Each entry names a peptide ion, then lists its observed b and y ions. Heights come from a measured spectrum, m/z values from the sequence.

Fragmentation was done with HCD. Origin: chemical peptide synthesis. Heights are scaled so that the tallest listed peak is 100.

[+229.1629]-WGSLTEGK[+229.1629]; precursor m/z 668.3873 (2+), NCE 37
<pre>
376.276 <51%> "y(1)"
416.250 <61%> "b(1)"
433.297 <100%> "y(2)"
473.271 <26%> "b(2)"
560.303 <54%> "b(3)"
562.340 <43%> "y(3)"
663.387 <67%> "y(4)"
673.387 <41%> "b(4)"
774.435 <32%> "b(5)"
776.472 <29%> "y(5)"
863.504 <29%> "y(6)"
903.477 <49%> "b(6)"
920.525 <100%> "y(7)"
960.499 <13%> "b(7)"
</pre>

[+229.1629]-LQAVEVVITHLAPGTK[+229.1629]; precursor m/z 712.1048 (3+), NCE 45
<pre>
343.254 <12%> "b(1)"
376.276 <17%> "y(1)"
471.313 <21%> "b(2)"
477.323 <8%> "y(2)"
534.345 <14%> "y(3)"
542.350 <36%> "b(3)"
631.398 <70%> "y(4)"
633.393 <1%> "y(10) 2+"
641.418 <34%> "b(4)"
702.435 <26%> "y(5)"
770.461 <100%> "b(5)"
815.519 <5%> "y(6)"
869.529 <64%> "b(6)"
952.578 <1%> "y(7)"
968.598 <35%> "b(7)"
1081.682 <7%> "b(8)"
1182.729 <3%> "b(9)"
</pre>

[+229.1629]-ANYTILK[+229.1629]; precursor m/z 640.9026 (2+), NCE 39
<pre>
301.207 <37%> "b(1)"
376.276 <100%> "y(1)"
415.250 <34%> "b(2)"
489.360 <50%> "y(2)"
578.314 <37%> "b(3)"
602.444 <27%> "y(3)"
679.361 <52%> "b(4)"
703.492 <29%> "y(4)"
792.445 <41%> "b(5)"
866.555 <11%> "y(5)"
905.529 <26%> "b(6)"
980.598 <17%> "y(6)"
</pre>

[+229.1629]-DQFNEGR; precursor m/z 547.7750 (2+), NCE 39
<pre>
175.119 <37%> "y(1)"
232.140 <100%> "y(2)"
345.197 <50%> "b(1)"
361.183 <5%> "y(3)"
473.256 <39%> "b(2)"
475.226 <6%> "y(4)"
620.324 <24%> "b(3)"
622.294 <9%> "y(5)"
734.367 <31%> "b(4)"
750.353 <42%> "y(6)"
863.410 <28%> "b(5)"
920.431 <13%> "b(6)"
</pre>

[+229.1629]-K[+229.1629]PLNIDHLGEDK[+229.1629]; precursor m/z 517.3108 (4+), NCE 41
<pre>
294.218 <9%> "b(1) 2+"
342.744 <1%> "b(2) 2+"
376.276 <22%> "y(1)"
399.286 <7%> "b(3) 2+"
426.264 <8%> "b(7) 3+"
456.308 <38%> "b(4) 2+"
491.303 <10%> "y(2)"
512.850 <8%> "b(5) 2+"
570.363 <100%> "b(6) 2+"
587.428 <11%> "b(1)"
620.345 <7%> "y(3)"
638.893 <4%> "b(7) 2+"
677.367 <45%> "y(4)"
790.451 <10%> "y(5)"
911.608 <4%> "b(4)"
1139.719 <5%> "b(6)"
</pre>

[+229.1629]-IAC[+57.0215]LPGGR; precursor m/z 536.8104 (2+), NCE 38
<pre>
175.119 <54%> "y(1)"
232.140 <4%> "y(2)"
289.162 <4%> "y(3)"
343.254 <59%> "b(1)"
386.215 <52%> "y(4)"
414.291 <33%> "b(2)"
499.299 <14%> "y(5)"
574.322 <100%> "b(3)"
659.329 <12%> "y(6)"
687.406 <61%> "b(4)"
730.366 <63%> "y(7)"
841.480 <8%> "b(6)"
898.502 <11%> "b(7)"
</pre>

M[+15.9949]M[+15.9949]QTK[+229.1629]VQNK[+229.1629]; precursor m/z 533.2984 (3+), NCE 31
<pre>
295.078 <28%> "b(2)"
376.276 <34%> "y(1)"
423.137 <9%> "b(3)"
441.225 <43%> "b(5) 2+"
490.319 <93%> "y(2)"
490.759 <22%> "b(6) 2+"
537.855 <57%> "y(5) 2+"
554.788 <12%> "b(7) 2+"
588.379 <70%> "y(6) 2+"
618.377 <100%> "y(3)"
652.409 <85%> "y(7) 2+"
717.446 <48%> "y(4)"
725.926 <7%> "y(8) 2+"
</pre>

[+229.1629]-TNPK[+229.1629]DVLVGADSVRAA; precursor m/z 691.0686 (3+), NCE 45
<pre>
161.092 <3%> "y(2)"
317.193 <9%> "y(3)"
331.218 <23%> "b(1)"
416.262 <5%> "y(4)"
445.261 <31%> "b(2)"
450.289 <6%> "b(4) 2+"
503.294 <65%> "y(5)"
507.803 <100%> "b(5) 2+"
542.314 <2%> "b(3)"
557.337 <37%> "b(6) 2+"
613.879 <24%> "b(7) 2+"
618.321 <5%> "y(6)"
663.413 <10%> "b(8) 2+"
689.358 <3%> "y(7)"
691.924 <7%> "b(9) 2+"
727.443 <2%> "b(10) 2+"
746.379 <18%> "y(8)"
784.956 <11%> "b(11) 2+"
813.972 <7%> "y(14) 2+"
828.472 <2%> "b(12) 2+"
845.448 <14%> "y(9)"
870.994 <2%> "y(15) 2+"
958.532 <14%> "y(10)"
1014.598 <3%> "b(5)"
1057.600 <19%> "y(11)"
1172.627 <6%> "y(12)"
</pre>

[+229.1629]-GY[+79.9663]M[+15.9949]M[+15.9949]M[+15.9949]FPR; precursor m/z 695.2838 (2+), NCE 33
<pre>
175.119 <24%> "y(1)"
272.172 <100%> "y(2)"
287.192 <8%> "b(1)"
419.240 <35%> "y(3)"
530.221 <6%> "b(2)"
566.276 <9%> "y(4)"
713.311 <6%> "y(5)"
824.292 <6%> "b(4)"
971.328 <4%> "b(5)"
1118.396 <8%> "b(6)"
</pre>